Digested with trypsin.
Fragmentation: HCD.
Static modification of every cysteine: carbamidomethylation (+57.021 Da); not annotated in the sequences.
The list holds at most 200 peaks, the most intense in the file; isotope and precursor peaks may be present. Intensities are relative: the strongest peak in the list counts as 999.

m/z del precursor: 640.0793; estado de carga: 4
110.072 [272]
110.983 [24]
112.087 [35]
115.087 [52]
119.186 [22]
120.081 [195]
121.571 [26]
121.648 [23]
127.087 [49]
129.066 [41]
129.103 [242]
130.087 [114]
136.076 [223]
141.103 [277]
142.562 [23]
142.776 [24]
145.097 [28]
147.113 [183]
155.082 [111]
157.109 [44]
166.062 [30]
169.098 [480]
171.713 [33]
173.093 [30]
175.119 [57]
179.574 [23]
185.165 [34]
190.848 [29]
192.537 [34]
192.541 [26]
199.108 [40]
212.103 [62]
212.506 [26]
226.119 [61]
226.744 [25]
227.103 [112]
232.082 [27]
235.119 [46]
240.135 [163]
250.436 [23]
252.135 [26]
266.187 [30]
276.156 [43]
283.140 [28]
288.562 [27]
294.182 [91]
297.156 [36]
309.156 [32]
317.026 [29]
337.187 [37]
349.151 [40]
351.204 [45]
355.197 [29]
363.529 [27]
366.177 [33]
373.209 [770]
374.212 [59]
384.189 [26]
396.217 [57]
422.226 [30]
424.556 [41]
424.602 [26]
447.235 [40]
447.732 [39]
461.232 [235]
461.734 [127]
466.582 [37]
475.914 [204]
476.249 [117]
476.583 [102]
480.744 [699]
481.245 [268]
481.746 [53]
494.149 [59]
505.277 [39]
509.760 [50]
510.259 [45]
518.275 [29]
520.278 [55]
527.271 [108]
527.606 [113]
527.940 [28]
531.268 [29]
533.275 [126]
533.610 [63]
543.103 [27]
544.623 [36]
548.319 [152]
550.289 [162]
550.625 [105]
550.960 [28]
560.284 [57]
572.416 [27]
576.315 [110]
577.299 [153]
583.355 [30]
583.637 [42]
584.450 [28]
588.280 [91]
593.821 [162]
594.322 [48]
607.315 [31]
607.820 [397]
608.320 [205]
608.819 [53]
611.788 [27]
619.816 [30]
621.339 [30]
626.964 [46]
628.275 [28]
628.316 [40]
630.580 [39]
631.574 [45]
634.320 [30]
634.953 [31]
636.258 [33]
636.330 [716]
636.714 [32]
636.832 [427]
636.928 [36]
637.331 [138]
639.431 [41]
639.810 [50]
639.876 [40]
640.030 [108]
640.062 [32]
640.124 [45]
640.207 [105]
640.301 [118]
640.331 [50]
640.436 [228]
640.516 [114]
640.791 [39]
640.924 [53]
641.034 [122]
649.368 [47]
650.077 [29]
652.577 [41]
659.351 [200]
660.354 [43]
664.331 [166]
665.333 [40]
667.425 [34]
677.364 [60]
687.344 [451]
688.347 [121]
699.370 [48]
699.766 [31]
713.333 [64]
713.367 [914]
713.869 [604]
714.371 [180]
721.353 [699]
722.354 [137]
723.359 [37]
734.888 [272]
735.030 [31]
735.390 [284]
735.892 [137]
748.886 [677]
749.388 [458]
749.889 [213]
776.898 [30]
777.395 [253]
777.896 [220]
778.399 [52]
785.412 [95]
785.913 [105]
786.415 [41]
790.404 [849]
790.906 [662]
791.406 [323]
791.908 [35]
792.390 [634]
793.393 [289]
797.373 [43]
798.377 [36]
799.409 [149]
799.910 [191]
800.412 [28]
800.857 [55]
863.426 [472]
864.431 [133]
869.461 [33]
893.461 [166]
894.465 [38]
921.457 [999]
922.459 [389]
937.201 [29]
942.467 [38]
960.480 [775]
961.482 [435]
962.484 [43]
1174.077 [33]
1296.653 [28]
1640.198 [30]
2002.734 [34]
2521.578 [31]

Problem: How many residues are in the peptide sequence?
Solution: The peptide has 25 residues.

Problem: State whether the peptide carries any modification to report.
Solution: Modifications to report: none.

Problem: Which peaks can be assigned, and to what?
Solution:
- 110.072: Imm-H
- 112.087: Imm-R-NH3
- 120.081: Imm-F
- 127.087: internal GP-CO
- 129.066: internal GA
- 129.103: y_1-H2O
- 130.087: y_1-NH3
- 141.103: internal PA-CO
- 145.097: internal AT-CO
- 147.113: y_1
- 155.082: internal GP
- 169.098: internal PA
- 173.093: internal AT
- 199.108: internal TP
- 212.103: internal GPG
- 226.119: internal PGA
- 227.103: internal PE
- 235.119: internal HP
- 240.135: internal PAA
- 276.156: y_2
- 283.140: internal GPGA
- 294.182: internal PPV
- 297.156: internal PAAG
- 349.151: internal GSGF
- 351.204: internal PPVG
- 355.197: y_3-H2O
- 373.209: y_3
- 374.212: y_3 13C
- 384.189: b_6-NH3^2
- 422.226: b_3
- 424.556: b_11^3
- 461.232: b_7^2
- 461.734: b_7^2 13C
- 475.914: b_13^3
- 476.249: b_13^3 13C
- 476.583: b_13^3 13C2
- 480.744: y_10^2
- 481.245: y_10^2 13C
- 481.746: y_10^2 13C2
- 505.277: internal PPVGPG
- 509.760: b_8^2
- 510.259: b_8^2 13C
- 520.278: y_4
- 531.268: y_11^2
- 533.275: b_15^3
- 533.610: b_15^3 13C
- 550.289: b_4
- 577.299: y_5
- 607.820: b_10^2
- 608.320: b_10^2 13C
- 608.819: b_10^2 13C2
- 636.330: b_11^2
- 636.832: b_11^2 13C
- 637.331: b_11^2 13C2
- 659.351: a_5
- 660.354: a_5 13C
- 664.331: y_6
- 665.333: y_6 13C
- 687.344: b_5
- 688.347: b_5 13C
- 713.367: b_13^2
- 713.869: b_13^2 13C
- 714.371: b_13^2 13C2
- 721.353: y_7
- 722.354: y_7 13C
- 723.359: y_7 13C2
- 748.886: b_14^2
- 749.388: b_14^2 13C
- 749.889: b_14^2 13C2
- 790.404: b_15-H2O^2
- 790.906: b_15-H2O^2 13C
- 791.406: b_15-H2O^2 13C2
- 791.908: b_15-H2O^2 13C3
- 792.390: y_8
- 793.393: y_8 13C
- 799.409: b_15^2
- 799.910: b_15^2 13C
- 800.412: b_15^2 13C2
- 863.426: y_9
- 864.431: y_9 13C
- 893.461: a_7
- 894.465: a_7 13C
- 921.457: b_7
- 922.459: b_7 13C
- 942.467: y_10-H2O
- 960.480: y_10
- 961.482: y_10 13C
- 962.484: y_10 13C2

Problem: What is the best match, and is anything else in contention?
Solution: RQHQHPHPPVGPGATPAAGSGFPEK (confidence 99%)

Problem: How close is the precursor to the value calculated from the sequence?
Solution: Calculated m/z: 640.0756; error: +5.7 ppm.

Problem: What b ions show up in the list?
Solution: b3, b4, b5, b7, b8, b10, b11, b13, b14 and b15.

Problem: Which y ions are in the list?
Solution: y1, y2, y3, y4, y5, y6, y7, y8, y9, y10 and y11.

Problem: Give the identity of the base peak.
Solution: m/z 921.457 is b_7: the first 7 residues (RQHQHPH), charge 1+.